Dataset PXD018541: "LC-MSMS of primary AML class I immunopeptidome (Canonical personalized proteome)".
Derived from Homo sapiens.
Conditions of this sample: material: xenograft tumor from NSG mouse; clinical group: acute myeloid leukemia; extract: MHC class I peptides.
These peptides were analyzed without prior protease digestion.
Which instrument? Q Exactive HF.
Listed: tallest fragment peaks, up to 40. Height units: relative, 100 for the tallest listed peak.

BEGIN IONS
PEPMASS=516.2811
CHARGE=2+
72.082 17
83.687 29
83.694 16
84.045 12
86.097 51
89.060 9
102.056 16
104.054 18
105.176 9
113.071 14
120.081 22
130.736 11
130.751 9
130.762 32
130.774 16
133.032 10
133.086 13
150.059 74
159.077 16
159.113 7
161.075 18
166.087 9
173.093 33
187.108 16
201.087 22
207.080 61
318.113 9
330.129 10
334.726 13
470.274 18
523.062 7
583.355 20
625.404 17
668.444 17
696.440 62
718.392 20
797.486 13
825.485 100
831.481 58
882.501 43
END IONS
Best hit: AELRLLEGM (prob. 99%)
Modifications: none
Precursor error: -0.5 ppm
Matched intensity: 67%
Bonds covered: 7 of 8
Source protein: Tyrosine-protein kinase Fes/Fps (FES, P07332)
Residues: 22-30
Taxon: Homo sapiens
Residues whose order the peaks leave open: A1-E2
Assignments: 84.045 = E-H2O immonium | 86.097 = L/I immonium | 102.056 = E immonium | 104.054 = M immonium | 150.059 = y1 | 173.093 = a2 | 201.087 = b2 | 207.080 = y2 | 318.113 = y3-H2O | 470.274 = b4 | 583.355 = b5 | 668.444 = a6 | 696.440 = b6 | 718.392 = y6 | 797.486 = a7 | 825.485 = b7 | 831.481 = y7 | 882.501 = b8